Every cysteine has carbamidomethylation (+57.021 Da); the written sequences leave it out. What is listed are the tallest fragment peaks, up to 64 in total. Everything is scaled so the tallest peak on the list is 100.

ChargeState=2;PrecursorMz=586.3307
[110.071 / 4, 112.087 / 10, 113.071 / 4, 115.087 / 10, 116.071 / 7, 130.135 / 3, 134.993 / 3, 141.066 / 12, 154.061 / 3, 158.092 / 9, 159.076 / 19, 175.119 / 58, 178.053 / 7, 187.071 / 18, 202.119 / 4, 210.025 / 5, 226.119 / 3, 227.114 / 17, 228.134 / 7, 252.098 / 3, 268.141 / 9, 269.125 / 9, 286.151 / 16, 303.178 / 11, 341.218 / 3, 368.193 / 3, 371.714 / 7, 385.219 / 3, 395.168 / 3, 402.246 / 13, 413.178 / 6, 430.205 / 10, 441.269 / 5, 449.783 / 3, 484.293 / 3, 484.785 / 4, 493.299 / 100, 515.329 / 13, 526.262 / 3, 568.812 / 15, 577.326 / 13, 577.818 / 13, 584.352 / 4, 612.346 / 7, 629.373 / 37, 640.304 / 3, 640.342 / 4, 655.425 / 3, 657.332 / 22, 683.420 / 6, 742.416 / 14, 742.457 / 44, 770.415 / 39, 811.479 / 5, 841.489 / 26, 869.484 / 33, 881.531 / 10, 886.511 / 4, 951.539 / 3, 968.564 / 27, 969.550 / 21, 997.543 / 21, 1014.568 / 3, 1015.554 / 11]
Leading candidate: GESRLNLVQR
Reliability: secure
Other possibilities: none
Cleavages seen: 8 of 9
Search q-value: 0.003
Termini: one end was not made by the enzyme
Order not fixed by the main ion series: G1-E2
Peak annotations:
[110.071 / 4 none, 112.087 / 10 imm R-NH3, 113.071 / 4 none, 115.087 / 10 none, 116.071 / 7 none, 130.135 / 3 none, 134.993 / 3 none, 141.066 / 12 none, 154.061 / 3 none, 158.092 / 9 y1-NH3, 159.076 / 19 a2, 175.119 / 58 y1, 178.053 / 7 none, 187.071 / 18 b2, 202.119 / 4 none, 210.025 / 5 none, 226.119 / 3 none, 227.114 / 17 none, 228.134 / 7 internal LN, 252.098 / 3 none, 268.141 / 9 none, 269.125 / 9 none, 286.151 / 16 y2-NH3, 303.178 / 11 y2, 341.218 / 3 internal LNL, 368.193 / 3 none, 371.714 / 7 none, 385.219 / 3 y3-NH3, 395.168 / 3 none, 402.246 / 13 y3, 413.178 / 6 b4-NH3, 430.205 / 10 b4, 441.269 / 5 y7-NH3^2+, 449.783 / 3 y7^2+, 484.293 / 3 y8-H2O^2+, 484.785 / 4 y8-NH3^2+, 493.299 / 100 y8^2+, 515.329 / 13 y4, 526.262 / 3 b5-NH3, 568.812 / 15 none, 577.326 / 13 precursor-H2O^2+, 577.818 / 13 precursor-NH3^2+, 584.352 / 4 none, 612.346 / 7 y5-NH3, 629.373 / 37 y5, 640.304 / 3 b6-NH3, 640.342 / 4 none, 655.425 / 3 none, 657.332 / 22 b6, 683.420 / 6 none, 742.416 / 14 a7, 742.457 / 44 y6, 770.415 / 39 b7, 811.479 / 5 none, 841.489 / 26 a8, 869.484 / 33 b8, 881.531 / 10 y7-NH3, 886.511 / 4 none, 951.539 / 3 none, 968.564 / 27 y8-NH3, 969.550 / 21 a9, 997.543 / 21 b9, 1014.568 / 3 none, 1015.554 / 11 none]

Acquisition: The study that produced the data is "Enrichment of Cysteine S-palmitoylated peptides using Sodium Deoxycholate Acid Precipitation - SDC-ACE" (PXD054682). Organisms in this study: Acyrthosiphon pisum and Mus musculus. Protein digestion was performed with trypsin. Frag. method: HCD.